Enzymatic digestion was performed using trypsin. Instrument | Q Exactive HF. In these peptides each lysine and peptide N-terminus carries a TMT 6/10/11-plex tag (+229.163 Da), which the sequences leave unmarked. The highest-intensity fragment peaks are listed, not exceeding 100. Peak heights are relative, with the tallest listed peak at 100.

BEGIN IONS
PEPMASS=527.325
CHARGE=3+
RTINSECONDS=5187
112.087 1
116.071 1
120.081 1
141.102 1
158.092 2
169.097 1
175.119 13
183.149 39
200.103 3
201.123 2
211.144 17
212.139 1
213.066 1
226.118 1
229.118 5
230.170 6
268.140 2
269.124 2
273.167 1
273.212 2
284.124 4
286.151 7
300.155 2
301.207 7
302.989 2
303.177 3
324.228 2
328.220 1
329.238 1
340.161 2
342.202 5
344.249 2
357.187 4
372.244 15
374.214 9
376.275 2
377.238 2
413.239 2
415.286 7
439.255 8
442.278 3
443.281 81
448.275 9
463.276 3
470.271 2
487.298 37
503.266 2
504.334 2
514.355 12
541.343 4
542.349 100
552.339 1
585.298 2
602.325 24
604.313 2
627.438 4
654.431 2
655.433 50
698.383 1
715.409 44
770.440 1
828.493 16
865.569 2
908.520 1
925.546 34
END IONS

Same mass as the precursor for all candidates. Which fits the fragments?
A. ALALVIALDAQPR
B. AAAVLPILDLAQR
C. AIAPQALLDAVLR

Best fit: B

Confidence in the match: 99%
Ions assigned: 542.349 (b4); 443.281 (b3); 655.433 (b5); 715.409 (y6); 183.149 (int. LP-CO); 487.298 (y4); 925.546 (y8); 602.325 (y5); 211.144 (int. LP); 828.493 (y7); 372.244 (b2); 175.119 (y1); 514.355 (a4); 374.214 (y3); 439.255 (int. PILD); 415.286 (a3); 286.151 (y2-NH3); 301.207 (b1); 230.170 (whole tag); 229.118 (int. LD); 342.202 (int. ILD); 357.187 (y3-NH3); 627.438 (a5); 200.103 (int. AQ); 303.177 (y2); 463.276 (y8(2+)); 324.228 (int. LPI); 273.212 (a1); 201.123 (int. LD-CO); 585.298 (y5-NH3); 344.249 (a2); 865.569 (b7); 158.092 (y1-NH3); 300.155 (int. DLA); 413.239 (int. LDLA); 470.271 (y4-NH3); 698.383 (y6-NH3); 908.520 (y8-NH3); 552.339 (int. PILDL); 112.087 (immonium R-NH3)